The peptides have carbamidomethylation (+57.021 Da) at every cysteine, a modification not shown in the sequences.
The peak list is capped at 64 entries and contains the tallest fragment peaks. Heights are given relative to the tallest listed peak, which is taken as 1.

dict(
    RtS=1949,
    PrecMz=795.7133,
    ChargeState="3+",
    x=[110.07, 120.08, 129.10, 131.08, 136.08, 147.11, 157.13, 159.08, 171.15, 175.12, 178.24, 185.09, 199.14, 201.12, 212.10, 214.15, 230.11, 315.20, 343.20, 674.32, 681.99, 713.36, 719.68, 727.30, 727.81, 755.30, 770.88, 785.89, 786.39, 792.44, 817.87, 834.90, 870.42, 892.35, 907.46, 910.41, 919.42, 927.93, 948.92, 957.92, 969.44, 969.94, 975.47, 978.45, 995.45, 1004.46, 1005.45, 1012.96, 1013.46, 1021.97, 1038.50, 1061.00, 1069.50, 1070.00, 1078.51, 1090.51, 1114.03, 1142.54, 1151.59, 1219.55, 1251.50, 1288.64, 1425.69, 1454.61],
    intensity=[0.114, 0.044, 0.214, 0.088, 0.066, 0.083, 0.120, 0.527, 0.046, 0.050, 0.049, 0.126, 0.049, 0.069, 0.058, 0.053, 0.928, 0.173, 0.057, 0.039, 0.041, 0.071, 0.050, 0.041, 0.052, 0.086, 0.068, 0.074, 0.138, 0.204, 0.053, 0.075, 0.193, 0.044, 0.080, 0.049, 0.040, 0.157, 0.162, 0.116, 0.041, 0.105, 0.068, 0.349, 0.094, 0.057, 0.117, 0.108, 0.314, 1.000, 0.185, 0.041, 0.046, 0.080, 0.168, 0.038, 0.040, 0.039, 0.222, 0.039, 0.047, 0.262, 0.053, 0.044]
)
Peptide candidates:
  TGAISTDAENHHLMDNLRFDK, probability 0.99
Mods: none
Formula: C100H157N31O35S
Intensity explained: 74%
Bonds covered: 15 of 20
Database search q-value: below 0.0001
Neutral mass: 2384.118 Da
Residues whose order the peaks leave open: E9-N10, N16-D20
Identified fragments:
y1 147.11
y6 792.44
y7 907.46
y8 1038.50
y9 1151.59
y10 1288.64
y11 2+ 713.36
y13 2+ 834.90
y14 2+ 870.42
y15 2+ 927.93
y16 2+ 978.45
y17 2+ 1021.97
y18 2+ 1078.51
y19 2+ 1114.03
y20 2+ 1142.54
b2 159.08
b3 230.11
b4 343.20
b13 2+ 674.32
y1-H2O 129.10
y15-NH3 2+ 919.42
y16-H2O 2+ 969.44
y16-NH3 2+ 969.94
y17-H2O 2+ 1012.96
y17-NH3 2+ 1013.46
y18-H2O 2+ 1069.50
y18-NH3 2+ 1070.00
b3-H2O 212.10
a2 131.08
a4 315.20
int IS 201.12
imm. H 110.07
imm. F 120.08

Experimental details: The origin of the sample is Prevotella intermedia ATCC 25611 = DSM 20706. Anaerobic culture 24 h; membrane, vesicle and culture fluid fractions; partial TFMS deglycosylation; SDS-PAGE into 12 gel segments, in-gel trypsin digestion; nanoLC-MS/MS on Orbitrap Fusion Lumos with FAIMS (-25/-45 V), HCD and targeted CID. Sample conditions: strain: ATCC 25611; medium: brain-heart infusion and tryptic soy broth with hemin, vitamin K and cysteine; time: 24 h growth. Digested with trypsin. Acquisition instrument: Orbitrap Fusion Lumos.